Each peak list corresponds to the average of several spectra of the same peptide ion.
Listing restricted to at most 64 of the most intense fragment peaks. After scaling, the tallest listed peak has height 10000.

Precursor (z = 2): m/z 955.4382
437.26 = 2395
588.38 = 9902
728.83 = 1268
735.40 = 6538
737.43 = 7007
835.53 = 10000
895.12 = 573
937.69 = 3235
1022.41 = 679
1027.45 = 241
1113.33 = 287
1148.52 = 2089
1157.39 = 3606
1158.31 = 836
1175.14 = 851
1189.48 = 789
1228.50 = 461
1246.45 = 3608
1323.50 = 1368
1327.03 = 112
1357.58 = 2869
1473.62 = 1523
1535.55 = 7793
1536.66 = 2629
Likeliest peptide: Q(pyro)EPVVQGS(ph)SSLFNVNNK [toss-up] / Q(pyro)EPVVQGSS(ph)SLFNVNNK [long shot] / Q(pyro)EPVVQGSSS(ph)LFNVNNK [long shot]
The peaks do not settle the modification site.
Peak identities, assuming the first:
y5+: 588.38
y6+: 735.40
y9+: 1022.41
y10+: 1189.48
y11+: 1246.45
y13+: 1473.62
y13++: 737.43
y15++: 835.53
b4+: 437.26
b14+: 1535.55
y11-H3PO4+: 1148.52
y11-H2O+: 1228.50
y12-NH3+: 1357.58
b11-H2O+: 1157.39
y13-H2O++ or y13-NH3++: 728.83
b11-H2O+ iso1: 1158.31
b14+ iso1: 1536.66

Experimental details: The sample under study is from Plasmodium falciparum. Fragmentation was done with CID. Fragment m/z values are accurate only to about 0.5.